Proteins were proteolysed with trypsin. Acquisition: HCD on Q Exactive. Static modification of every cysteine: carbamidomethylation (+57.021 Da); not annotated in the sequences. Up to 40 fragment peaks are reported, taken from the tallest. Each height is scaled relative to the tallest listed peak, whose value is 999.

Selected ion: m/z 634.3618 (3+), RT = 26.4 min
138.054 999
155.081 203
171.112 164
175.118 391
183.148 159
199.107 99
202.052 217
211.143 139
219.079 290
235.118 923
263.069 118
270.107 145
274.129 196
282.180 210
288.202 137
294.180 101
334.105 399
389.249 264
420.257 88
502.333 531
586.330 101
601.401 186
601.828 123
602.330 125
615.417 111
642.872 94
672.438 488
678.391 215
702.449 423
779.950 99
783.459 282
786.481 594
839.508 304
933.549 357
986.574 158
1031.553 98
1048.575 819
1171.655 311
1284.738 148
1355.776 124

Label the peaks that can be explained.
171.11 = int. LG; 175.12 = y1; 183.15 = int. PL-CO; 199.11 = int. PT; 211.14 = int. PL; 235.12 = b2; 282.18 = int. PLA; 288.20 = y2; 420.26 = y7++; 502.33 = y4; 586.33 = y10++; 601.40 = y5; 642.87 = y11++; 678.39 = y12++; 702.45 = y6; 783.46 = y14++; 839.51 = y7; 986.57 = y8; 1171.66 = y10; 1284.74 = y11; 1355.78 = y12

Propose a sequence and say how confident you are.
1. HPTPLALGQFHTVTLLR: confident

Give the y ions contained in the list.
y1, y2, y4, y5, y6, y7, y8, y10, y11, y12 and y14.

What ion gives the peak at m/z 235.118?
For m/z 235.118, the assignment is b2: the first 2 residues (HP), charge 1+.

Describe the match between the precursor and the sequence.
Calc. m/z 634.3634, error -2.5 ppm.

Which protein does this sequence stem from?
Basement membrane-specific heparan sulfate proteoglycan core protein (Hspg2, Q05793), residues 3066 to 3082.